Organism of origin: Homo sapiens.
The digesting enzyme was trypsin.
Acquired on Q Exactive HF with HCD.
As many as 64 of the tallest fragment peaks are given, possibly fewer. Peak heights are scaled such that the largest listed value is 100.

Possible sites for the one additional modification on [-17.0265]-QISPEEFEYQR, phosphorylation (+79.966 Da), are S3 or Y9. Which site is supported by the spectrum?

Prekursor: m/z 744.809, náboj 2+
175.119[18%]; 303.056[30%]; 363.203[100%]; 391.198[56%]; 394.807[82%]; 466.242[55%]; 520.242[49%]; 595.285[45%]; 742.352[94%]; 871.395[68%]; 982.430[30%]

Compatible with y3 at 466.242, y5 at 742.352 and y6 at 871.395: S3. Not compatible: Y9. Site: S3. Peptide: [-17.0265]-QIS[+79.9663]PEEFEYQR.

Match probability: 99%
Assignments: y1 (175.119); b4-98 (391.198); y3 (466.242); b5-98 (520.242); y4 (595.285); y5 (742.352); y6 (871.395); y7-18 (982.430)